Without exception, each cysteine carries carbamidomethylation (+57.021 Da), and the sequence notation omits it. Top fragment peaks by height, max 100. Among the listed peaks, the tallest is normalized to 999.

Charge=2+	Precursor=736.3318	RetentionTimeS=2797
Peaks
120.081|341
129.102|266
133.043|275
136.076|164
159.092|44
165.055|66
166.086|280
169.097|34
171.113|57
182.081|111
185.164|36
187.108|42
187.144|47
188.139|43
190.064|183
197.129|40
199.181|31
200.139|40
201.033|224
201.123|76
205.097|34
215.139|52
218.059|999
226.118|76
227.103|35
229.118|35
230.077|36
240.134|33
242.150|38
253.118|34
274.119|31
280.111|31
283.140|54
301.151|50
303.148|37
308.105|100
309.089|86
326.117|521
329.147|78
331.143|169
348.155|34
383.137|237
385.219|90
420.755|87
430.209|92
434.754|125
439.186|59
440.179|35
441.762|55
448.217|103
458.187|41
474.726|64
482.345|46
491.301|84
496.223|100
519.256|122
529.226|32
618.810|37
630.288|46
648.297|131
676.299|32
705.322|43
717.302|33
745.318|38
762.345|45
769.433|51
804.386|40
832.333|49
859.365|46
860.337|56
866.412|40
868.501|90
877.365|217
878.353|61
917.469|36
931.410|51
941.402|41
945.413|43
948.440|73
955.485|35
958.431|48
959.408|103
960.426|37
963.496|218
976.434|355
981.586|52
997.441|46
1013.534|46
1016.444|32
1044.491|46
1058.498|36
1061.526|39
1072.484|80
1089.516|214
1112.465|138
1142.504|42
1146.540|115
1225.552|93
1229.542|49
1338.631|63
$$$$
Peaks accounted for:
ion	m/z
imm. F	120.08
imm. C(cam)	133.04
y(1)	166.09
b(3)-H2O	283.14
b(3)	301.15
y(2)-H2O	308.11
y(2)	326.12
int NDV	329.15
int IGC	331.14
int FAE	348.16
y(3)	383.14
b(4)-H2O	430.21
b(8)²⁺	439.19
b(4)	448.22
int ENDV	458.19
y(4)	496.22
b(5)	519.26
b(6)-H2O	630.29
b(6)	648.30
b(7)-NH3	745.32
b(7)	762.35
b(8)-H2O	859.37
b(8)-NH3	860.34
b(8)	877.37
a(9)	948.44
b(9)-H2O	958.43
b(9)-NH3	959.41
b(9)	976.43
a(10)	1061.53
b(10)-NH3	1072.48
b(10)	1089.52
b(11)	1146.54
Call: GDKFAENDVIGCF, 99%
Modified residues: only the fixed ones
Molecular formula: C64H94N16O22S
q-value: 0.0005
Protein: Heterogeneous nuclear ribonucleoprotein U-like protein 1 (HNRNPUL1, Q9BUJ2)
Protein's organism: Homo sapiens
Measured neutral mass: 1470.649 Da
Stretches of unproven order: G1-K3

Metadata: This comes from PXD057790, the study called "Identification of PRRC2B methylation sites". Sampled organism(s): Homo sapiens. Conditions of this sample: strain: HEK 293T; extract: chymotrypsin digest. The peptides come from proteins digested with chymotrypsin. Mass spectrometer: Q Exactive. Fragmentation method: HCD.